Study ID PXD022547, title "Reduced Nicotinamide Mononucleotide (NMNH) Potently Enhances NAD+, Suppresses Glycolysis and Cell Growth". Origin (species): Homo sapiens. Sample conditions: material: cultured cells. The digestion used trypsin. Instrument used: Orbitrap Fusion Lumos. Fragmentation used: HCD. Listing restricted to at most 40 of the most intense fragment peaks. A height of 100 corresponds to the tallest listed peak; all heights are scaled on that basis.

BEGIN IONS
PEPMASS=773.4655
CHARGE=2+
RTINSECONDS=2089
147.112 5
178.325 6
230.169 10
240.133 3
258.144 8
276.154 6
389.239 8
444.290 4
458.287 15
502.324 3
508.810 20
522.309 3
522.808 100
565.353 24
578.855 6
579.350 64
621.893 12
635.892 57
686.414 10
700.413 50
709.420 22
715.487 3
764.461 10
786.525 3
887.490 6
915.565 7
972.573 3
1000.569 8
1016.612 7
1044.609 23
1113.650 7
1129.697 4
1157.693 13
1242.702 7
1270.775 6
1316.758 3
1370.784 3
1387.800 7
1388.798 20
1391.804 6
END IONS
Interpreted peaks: 686.41: b5; 764.46: p-H2O++; 230.17: tag ion
ID: GAK[+229.1629]AEEILEK[+229.1629]
Confidence in the match: possible, 45%